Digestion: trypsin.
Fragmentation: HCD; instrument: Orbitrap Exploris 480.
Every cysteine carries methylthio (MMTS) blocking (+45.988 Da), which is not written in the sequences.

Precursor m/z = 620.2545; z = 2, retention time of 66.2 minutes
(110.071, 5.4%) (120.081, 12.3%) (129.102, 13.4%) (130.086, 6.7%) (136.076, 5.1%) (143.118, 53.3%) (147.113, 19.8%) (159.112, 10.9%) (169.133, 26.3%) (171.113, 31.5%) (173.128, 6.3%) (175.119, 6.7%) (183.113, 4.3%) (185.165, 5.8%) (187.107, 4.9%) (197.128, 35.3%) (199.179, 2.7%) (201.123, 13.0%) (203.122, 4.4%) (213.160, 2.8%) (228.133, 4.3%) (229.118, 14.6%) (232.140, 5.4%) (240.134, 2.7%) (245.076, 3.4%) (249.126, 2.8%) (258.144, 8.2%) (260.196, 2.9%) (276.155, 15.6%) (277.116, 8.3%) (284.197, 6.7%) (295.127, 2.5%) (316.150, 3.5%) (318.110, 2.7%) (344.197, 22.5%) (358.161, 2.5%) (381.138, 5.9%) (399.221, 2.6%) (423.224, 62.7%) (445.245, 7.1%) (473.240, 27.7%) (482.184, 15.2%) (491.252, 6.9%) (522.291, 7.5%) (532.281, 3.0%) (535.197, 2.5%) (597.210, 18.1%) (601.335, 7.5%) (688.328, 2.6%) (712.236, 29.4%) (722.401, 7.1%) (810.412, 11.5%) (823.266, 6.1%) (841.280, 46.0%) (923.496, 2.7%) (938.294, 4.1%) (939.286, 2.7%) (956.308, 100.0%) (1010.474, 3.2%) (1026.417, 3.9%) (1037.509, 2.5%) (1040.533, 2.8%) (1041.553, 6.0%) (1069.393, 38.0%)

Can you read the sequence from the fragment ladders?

The precursor appears at m/z 620.2545 with charge 2+; its neutral mass is 1238.494 Da.

The y ladder begins at 19.018 (water plus a proton) and is read from the C-terminus:
y1 175.119: +156.101 = R
y2 232.140: +57.021 = G
y3 381.138: +148.998 = C(+45.99)
y4 482.184: +101.046 = T
y5 597.210: +115.026 = D
y6 712.236: +115.026 = D
y7 841.280: +129.044 = E
y8 956.308: +115.028 = D
y9 1069.393: +113.085 = L/I
MH+ exceeds the last y ion by 170.11, corresponding to possibly A + V, or G + L/I

The b ions, taken from the N-terminus, build up from a proton (1.007):
b2 171.113: +170.106 = possibly A + V, or G + L/I
b3 284.197: +113.084 = L/I
b4 399.221: +115.024 = D

What the steps support is {170.106}LDEDDTCGR; they leave the rest open. Leu and Ile weigh the same, so both are written L.

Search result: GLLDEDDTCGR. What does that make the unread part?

- GL: calculated 170.106, observed 170.106
Whole peptide: calculated 1238.491 Da, measured 1238.494.

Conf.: very high, 99%
Fragment assignments: a2 (143.118); b2 (171.113); y1 (175.119); int LD-CO (201.123); int LD (229.118); y2 (232.140); int DE (245.076); b3 (284.197); int LDE (358.161); y3 (381.138); b4 (399.221); y4 (482.184); y9 2+ (535.197); y5 (597.210); y6 (712.236); y7-H2O (823.266); y7 (841.280); y8-H2O (938.294); y8-NH3 (939.286); y8 (956.308); y9 (1069.393)